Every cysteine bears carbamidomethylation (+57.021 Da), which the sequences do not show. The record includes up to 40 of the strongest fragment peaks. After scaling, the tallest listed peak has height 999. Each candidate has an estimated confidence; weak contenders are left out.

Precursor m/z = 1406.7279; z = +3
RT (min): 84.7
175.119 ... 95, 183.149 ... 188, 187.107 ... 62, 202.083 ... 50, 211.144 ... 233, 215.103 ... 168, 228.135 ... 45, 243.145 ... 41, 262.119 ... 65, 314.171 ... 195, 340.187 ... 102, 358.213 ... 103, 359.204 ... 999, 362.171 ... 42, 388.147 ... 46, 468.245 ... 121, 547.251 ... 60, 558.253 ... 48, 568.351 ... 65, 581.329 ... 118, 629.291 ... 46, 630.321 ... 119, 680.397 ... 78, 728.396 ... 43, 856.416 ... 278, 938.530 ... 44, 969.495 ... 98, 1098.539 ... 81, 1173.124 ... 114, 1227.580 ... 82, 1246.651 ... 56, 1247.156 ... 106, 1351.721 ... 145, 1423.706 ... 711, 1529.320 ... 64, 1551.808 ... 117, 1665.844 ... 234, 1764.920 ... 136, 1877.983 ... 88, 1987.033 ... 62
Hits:
#1 VDVFNANSN(+0.98)LSSGPLPIFPLEQLVNKPVEELPEGVDPSR, probability 35%
#2 VDVFNAN(+0.98)SNLSSGPLPIFPLEQLVNKPVEELPEGVDPSR, probability 35%
#3 VDVFN(+0.98)ANSNLSSGPLPIFPLEQLVNKPVEELPEGVDPSR, probability 20%
#4 none of these, probability 10%
These differ only in where the modification sits.
Protein match: Villin-1 (VIL1, P09327) | Protein's organism: Homo sapiens | Measured neutral mass: 4217.162 Da
Peaks accounted for under the best match:
359.204	y3
1423.706	y13
856.416	y8
1665.844	y15
211.144	PL internal
314.171	b3
183.149	PL-CO internal
215.103	b2
1351.721	y24 2+
1764.920	y16
468.245	PLEQ internal
630.321	y6
581.329	PLEQL internal
1551.808	y14
1173.124	y21 2+
1247.156	y22 2+ 13C
358.213	PIF internal
340.187	PLE internal
969.495	y9
175.119	y1
1877.983	y17
1227.580	y11
1098.539	y10
680.397	PLEQLV internal
262.119	FN internal
568.351	PLPIF internal
187.107	a2
1246.651	y22 2+
202.083	NS internal
558.253	b5-NH3
629.291	b6-NH3
388.147	ANSN(+0.98) internal
362.171	DVF internal
243.145	NK internal

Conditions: In terms of species, the sample is from Homo sapiens. Conditions of this sample: clinical group: histologically normal; time: fetal; material: gut; extract: SDS-PAGE gel protein fractionation; method: gel fractionation, LTQ Orbitrap Velos; fraction: 08. The digestion used trypsin. Fragmentation by HCD.